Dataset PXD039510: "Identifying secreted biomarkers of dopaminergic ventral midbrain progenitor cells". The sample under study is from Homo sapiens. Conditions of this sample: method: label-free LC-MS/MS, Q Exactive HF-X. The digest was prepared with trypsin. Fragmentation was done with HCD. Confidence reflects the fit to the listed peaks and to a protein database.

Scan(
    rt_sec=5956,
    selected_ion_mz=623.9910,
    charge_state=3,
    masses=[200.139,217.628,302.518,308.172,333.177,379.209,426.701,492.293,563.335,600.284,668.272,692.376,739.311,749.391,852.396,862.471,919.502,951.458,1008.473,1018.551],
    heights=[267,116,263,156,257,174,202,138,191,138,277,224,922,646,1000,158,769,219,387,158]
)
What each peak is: 308.172 b(3); 333.177 y(3); 379.209 b(4); 426.701 y(7)++; 492.293 b(5); 563.335 b(6); 668.272 y(5); 692.376 b(7); 739.311 y(6); 749.391 b(8); 852.396 y(7); 862.471 b(9); 919.502 b(10); 951.458 y(8); 1008.473 y(9); 1018.551 b(11)
Peptide: VAHALAEGLGVIAC(+119.00)IGEK
Match probability: 85%
Modified residues: cysteinylation on C14
Formula: C80H136N22O25S2
Theoretical neutral mass: 1868.9488 Da
Precursor mass error: +1.2 ppm
Explained intensity: 88%
Bonds covered: 12 of 17
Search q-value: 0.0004
Source protein: Triosephosphate isomerase (TPI1, P60174)
Protein's organism: Homo sapiens
Precursor neutral mass: 1868.951 Da
Residues whose order the peaks leave open: V1-H3, C14-I15, G16-K18